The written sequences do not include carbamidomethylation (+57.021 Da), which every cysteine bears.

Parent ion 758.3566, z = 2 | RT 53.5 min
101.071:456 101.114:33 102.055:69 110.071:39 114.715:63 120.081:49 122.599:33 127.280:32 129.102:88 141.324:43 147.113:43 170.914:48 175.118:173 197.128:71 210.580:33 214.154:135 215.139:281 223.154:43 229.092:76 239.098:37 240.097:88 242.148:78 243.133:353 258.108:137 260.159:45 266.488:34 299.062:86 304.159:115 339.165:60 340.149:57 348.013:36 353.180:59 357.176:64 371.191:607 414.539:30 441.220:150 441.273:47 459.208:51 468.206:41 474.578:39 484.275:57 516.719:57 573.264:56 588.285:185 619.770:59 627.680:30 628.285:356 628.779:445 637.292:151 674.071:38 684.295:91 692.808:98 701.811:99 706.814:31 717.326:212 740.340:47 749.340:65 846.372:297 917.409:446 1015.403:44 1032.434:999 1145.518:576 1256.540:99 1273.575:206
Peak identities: {"175.118": "y1", "304.159": "y2", "441.220": "y3", "588.285": "y4", "717.326": "y5", "846.372": "y6", "917.409": "y7", "459.208": "y7 2+", "1032.434": "y8", "516.719": "y8 2+", "1145.518": "y9", "573.264": "y9 2+", "1273.575": "y10", "637.292": "y10 2+", "701.811": "y11 2+", "243.133": "b2", "371.191": "b3", "484.275": "b4", "1015.403": "y8-NH3", "1256.540": "y10-NH3", "628.285": "y10-H2O 2+", "628.779": "y10-NH3 2+", "692.808": "y11-H2O 2+", "353.180": "b3-H2O", "215.139": "a2", "214.154": "int QI-CO", "240.097": "int EQ-H2O", "242.148": "int QI", "258.108": "int EQ", "357.176": "int QID", "101.071": "imm(Q)", "102.055": "imm(E)", "110.071": "imm(H)", "120.081": "imm(F)"}
Best hit: LEQIDAEEFHER, 0.99
Bonds covered: 11 of 11
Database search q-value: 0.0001
Neutral mass: 1514.699 Da

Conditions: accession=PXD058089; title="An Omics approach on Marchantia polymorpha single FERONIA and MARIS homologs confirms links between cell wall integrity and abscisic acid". Taxonomy: Marchantia polymorpha. Experimental condition: run type: fraction series; material: thallus with rhizoids; pooled conditions: Tak-1, Tak-2, Mpfer-1, Mpmri-1; extract: strong cation exchange fractionation; fraction: SCX fraction 7. Enzyme: trypsin. Spectra were acquired by HCD fragmentation; the instrument was Q Exactive Plus.